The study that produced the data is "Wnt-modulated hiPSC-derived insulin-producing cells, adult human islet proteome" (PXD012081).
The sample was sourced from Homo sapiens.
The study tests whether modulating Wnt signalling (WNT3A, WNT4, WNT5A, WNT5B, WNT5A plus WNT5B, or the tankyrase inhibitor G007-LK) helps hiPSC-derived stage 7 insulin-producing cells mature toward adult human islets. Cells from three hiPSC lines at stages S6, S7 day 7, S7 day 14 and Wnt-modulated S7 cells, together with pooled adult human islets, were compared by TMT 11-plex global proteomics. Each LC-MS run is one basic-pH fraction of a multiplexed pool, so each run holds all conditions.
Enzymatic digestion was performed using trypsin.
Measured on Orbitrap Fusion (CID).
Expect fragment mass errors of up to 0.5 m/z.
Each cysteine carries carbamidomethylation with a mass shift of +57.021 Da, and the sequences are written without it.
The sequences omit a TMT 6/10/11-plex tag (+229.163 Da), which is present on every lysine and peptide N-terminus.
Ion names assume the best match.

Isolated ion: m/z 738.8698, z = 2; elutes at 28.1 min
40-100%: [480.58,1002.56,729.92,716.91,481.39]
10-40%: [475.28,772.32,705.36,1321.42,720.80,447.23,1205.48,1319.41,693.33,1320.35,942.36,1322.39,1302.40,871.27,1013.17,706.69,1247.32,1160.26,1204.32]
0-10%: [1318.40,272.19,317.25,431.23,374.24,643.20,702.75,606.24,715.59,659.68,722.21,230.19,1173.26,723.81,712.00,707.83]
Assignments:
| m/z | ion |
|---|---|
| 606.24 | y5+ |
| 705.36 | y6+ |
| 1002.56 | y9+ |
| 1160.26 | y11+ |
| 317.25 | b1+ |
| 374.24 | b2+ |
| 475.28 | b3+ |
| 643.20 | b5+ |
| 772.32 | b6+ |
| 871.27 | b7+ |
| 942.36 | b8+ |
| 1013.17 | b9+ |
| 1173.26 | b10+ |
| 1302.40 | b11+ |
| 447.23 | a3+ |
| 729.92 | precursor-H2O++ |
Call: SGTPAEVAACER (prob. 99%)
Modified residues: only the fixed ones
Calculated mass: 1475.7241 Da
Mass error: +0.6 ppm
Matched intensity: 46%
Bond coverage: 10 of 11
Protein match: Protein inscuteable homolog (INSC, Q1MX18)
Location: 474-485
Order not shown by the fragments: P4-A5